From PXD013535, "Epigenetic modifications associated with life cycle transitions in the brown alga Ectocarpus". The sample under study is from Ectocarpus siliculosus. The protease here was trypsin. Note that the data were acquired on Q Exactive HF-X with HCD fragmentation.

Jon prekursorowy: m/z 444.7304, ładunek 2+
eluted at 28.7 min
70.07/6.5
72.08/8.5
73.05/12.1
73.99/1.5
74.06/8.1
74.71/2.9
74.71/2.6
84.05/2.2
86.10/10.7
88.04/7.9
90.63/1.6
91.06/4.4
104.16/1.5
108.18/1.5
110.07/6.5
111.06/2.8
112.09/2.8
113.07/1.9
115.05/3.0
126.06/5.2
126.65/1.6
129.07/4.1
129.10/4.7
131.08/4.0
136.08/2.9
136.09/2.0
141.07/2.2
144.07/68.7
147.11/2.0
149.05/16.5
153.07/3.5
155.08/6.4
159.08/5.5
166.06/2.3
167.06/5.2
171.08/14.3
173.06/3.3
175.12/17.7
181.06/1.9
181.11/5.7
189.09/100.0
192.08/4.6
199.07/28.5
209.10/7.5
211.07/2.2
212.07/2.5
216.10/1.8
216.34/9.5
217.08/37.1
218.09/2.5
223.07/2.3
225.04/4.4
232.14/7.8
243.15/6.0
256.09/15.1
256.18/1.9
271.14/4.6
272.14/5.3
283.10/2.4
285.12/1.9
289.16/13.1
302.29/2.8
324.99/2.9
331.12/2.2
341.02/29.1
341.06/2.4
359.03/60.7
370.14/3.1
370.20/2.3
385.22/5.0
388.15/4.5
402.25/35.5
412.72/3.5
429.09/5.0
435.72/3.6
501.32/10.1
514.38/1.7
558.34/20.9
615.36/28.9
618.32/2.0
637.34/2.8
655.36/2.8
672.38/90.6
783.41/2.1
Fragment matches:
y1	175.12
y2	289.16
y3	402.25
y4	501.32
y5	558.34
y6	615.36
y7	672.38
b2	217.08
b4	331.12
b5	388.15
y2-NH3	272.14
y3-NH3	385.22
y7-NH3	655.36
b2-H2O	199.07
b3-H2O	256.09
b5-H2O	370.14
a1	88.04
a2	189.09
prec-H2O^2	435.72
internal GG	115.05
internal TG-CO	131.08
internal TG-H2O	141.07
internal TG	159.08
internal TGG	216.10
internal GGGV	271.14
Imm-V	72.08
Imm-T	74.06
Imm-L/I	86.10
Imm-R-NH3	112.09
Call: DTGGGVLNR
Estimated probability: 99%
Error: +0.2 ppm; Bond coverage: 7 of 8; Species: Ectocarpus siliculosus; Neutral mass: 887.446 Da; Stretches of unproven order: D1-T2